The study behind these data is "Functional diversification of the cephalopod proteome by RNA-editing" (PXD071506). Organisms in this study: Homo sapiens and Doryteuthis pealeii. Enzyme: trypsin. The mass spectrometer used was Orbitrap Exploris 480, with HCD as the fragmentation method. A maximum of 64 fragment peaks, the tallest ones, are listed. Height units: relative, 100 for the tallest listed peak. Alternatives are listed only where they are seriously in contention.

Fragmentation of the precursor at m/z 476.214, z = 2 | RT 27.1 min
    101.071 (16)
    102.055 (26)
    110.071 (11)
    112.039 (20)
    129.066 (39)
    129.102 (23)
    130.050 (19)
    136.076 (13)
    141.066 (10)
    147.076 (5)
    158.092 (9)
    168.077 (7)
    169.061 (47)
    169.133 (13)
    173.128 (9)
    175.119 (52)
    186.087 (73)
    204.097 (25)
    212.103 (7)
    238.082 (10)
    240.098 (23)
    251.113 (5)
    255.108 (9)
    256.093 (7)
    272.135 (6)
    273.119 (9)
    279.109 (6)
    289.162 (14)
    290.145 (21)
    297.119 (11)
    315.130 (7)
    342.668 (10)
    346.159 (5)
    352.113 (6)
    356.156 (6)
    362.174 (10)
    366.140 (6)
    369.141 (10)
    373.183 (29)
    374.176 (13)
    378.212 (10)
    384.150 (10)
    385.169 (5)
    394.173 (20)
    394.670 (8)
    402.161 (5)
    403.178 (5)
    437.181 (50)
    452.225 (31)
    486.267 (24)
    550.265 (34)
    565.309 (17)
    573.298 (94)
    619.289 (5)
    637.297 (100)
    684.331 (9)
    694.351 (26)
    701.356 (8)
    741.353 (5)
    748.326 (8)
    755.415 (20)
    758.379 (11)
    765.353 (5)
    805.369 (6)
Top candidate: (+42.01)-SGQSIM(+15.99)DR [0.99]
Formula: C36H62N12O16S
Bonds covered: 7 of 7
Observed mass: 950.413 Da
Matched peaks: 175.119 -> y1 | 290.145 -> y2 | 437.181 -> y3 | 550.265 -> y4 | 637.297 -> y5 | 765.353 -> y6 | 130.050 -> b1 | 315.130 -> b3 | 402.161 -> b4 | 158.092 -> y1-NH3 | 272.135 -> y2-H2O | 273.119 -> y2-NH3 | 373.183 -> y3-CH4SO | 486.267 -> y4-CH4SO | 573.298 -> y5-CH4SO | 619.289 -> y5-H2O | 701.356 -> y6-CH4SO | 748.326 -> y6-NH3 | 374.176 -> y6-H2O 2+ | 758.379 -> y7-CH4SO | 403.178 -> y7-NH3 2+ | 169.061 -> b2-H2O | 297.119 -> b3-H2O | 384.150 -> b4-H2O | 102.055 -> a1 | 101.071 -> Q immonium